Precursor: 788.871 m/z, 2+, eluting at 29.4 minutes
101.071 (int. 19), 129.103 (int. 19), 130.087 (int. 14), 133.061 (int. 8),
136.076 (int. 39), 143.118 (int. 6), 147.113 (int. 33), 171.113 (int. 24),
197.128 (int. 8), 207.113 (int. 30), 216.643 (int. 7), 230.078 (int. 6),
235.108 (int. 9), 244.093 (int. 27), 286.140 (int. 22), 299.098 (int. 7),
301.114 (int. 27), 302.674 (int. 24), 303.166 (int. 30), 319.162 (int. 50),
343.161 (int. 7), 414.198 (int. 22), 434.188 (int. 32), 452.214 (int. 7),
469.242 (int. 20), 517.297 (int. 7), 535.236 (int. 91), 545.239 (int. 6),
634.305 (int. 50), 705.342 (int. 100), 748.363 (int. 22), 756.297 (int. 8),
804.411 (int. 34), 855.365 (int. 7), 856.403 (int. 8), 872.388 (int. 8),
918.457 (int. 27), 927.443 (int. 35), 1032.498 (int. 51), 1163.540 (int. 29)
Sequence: LGDQMNNVAVTDGDK (confidence 0.99)
Calculated mass: 1575.7199 Da | Backbone bonds with an ion: 12 of 14 | Measured neutral mass: 1575.727 Da | Order not fixed by the main ion series: L1-G2, G13-D14
Ion assignments: 101.07 = imm Q; 129.10 = y1-H2O; 130.09 = y1-NH3; 143.12 = a2; 147.11 = y1; 171.11 = b2; 244.09 = DQ internal; 286.14 = b3; 301.11 = GDQ internal; 319.16 = y3; 414.20 = b4; 434.19 = y4; 535.24 = y5; 545.24 = b5; 634.31 = y6; 705.34 = y7; 756.30 = b7-NH3; 804.41 = y8; 855.37 = b8-NH3; 872.39 = b8; 918.46 = y9; 1032.50 = y10; 1163.54 = y11

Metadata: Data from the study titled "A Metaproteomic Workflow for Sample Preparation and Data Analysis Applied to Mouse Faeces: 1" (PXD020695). Experimental condition: organism: mouse gut metagenome; material: faeces. Digestion of the proteins employed trypsin. How were the spectra acquired? On Q Exactive HF, using HCD.